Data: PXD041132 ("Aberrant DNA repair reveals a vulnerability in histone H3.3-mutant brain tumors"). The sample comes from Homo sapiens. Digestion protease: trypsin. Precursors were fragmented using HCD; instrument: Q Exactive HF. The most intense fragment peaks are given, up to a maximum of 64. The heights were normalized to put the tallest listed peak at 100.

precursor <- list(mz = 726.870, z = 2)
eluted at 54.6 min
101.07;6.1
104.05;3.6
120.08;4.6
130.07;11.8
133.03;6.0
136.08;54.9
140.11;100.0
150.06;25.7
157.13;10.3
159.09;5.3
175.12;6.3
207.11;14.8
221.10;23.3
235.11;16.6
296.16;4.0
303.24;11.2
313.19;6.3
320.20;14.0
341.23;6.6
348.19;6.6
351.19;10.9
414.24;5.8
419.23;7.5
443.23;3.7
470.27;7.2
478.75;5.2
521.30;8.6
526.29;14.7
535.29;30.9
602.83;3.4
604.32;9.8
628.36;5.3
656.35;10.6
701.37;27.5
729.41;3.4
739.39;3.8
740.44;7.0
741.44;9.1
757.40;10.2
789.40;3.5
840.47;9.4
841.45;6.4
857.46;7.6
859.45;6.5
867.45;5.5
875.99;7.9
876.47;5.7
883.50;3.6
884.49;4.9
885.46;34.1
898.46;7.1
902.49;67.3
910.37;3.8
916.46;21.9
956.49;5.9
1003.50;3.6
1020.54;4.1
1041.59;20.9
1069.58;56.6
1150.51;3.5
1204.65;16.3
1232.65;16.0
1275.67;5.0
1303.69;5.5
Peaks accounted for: immonium Q at 101.07; immonium M at 104.05; immonium Y at 136.08; y1 at 150.06; a2 at 157.13; immonium W at 159.09; y2 at 221.10; b3 at 341.23; internal-TQK(prop) at 414.24; internal-K(prop)YA at 419.23; b7(2+) at 443.23; b4 at 470.27; b8-H2O(2+) at 526.29; b8(2+) at 535.29; a5 at 628.36; b5 at 656.35; a6 at 729.41; b6-H2O at 739.39; b6 at 757.40; a7 at 857.46; b7-H2O at 867.45; b7 at 885.46; a8 at 1041.59; b8 at 1069.58; a9 at 1204.65; b9 at 1232.65; b10 at 1303.69
Top candidate: IAREWTQK(prop)YAM
Match probability: 65%
Competing matches: LAREWTQK(prop)YAM (25%)
Leucine and isoleucine cannot be told apart here.
Precursor neutral mass: 1451.725 Da